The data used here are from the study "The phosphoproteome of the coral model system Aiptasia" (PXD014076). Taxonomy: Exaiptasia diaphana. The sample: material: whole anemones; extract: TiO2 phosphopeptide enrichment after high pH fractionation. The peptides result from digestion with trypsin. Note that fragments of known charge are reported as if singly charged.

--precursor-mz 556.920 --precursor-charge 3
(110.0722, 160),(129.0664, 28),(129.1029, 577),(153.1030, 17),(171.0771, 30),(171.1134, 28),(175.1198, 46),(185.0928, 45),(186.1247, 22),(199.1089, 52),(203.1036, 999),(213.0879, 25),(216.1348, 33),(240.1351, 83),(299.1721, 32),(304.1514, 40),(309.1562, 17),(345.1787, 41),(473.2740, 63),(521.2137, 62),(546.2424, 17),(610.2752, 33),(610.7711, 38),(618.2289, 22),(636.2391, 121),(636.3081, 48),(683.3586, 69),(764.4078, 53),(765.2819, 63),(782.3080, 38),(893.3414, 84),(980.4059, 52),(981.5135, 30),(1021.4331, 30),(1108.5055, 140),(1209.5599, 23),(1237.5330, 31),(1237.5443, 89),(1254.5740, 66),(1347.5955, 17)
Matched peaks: 203.1036: y2 +PS, 304.1514: y3 +T, 216.1348: b2 +KS, 345.1787: b3 +E, 473.2740: b4 +K, 764.4078: b7 +PGH, 1108.5055: b11, 1237.5443: b12 +E, 185.0928: y2-H2O, 199.1089: b2-NH3, 546.2424: b11-NH3 2+, 610.2752: b12-H2O 2+, 610.7711: b12-NH3 2+, 1347.5955: b13-H2O, 1209.5599: a12, 521.2137: internal-PGHGGD, 110.0722: imm H
Ranking: {"KSEKPGHGGDDEQTPS": "99%"}
Monoisotopic mass: 1667.7387 Da; Cleavages seen: 8 of 15; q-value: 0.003; Observed mass: 1667.738 Da; Specificity: one end was not made by the enzyme; Order taken from the database: K1-S2, P5-H7, G8-D11, P15-S16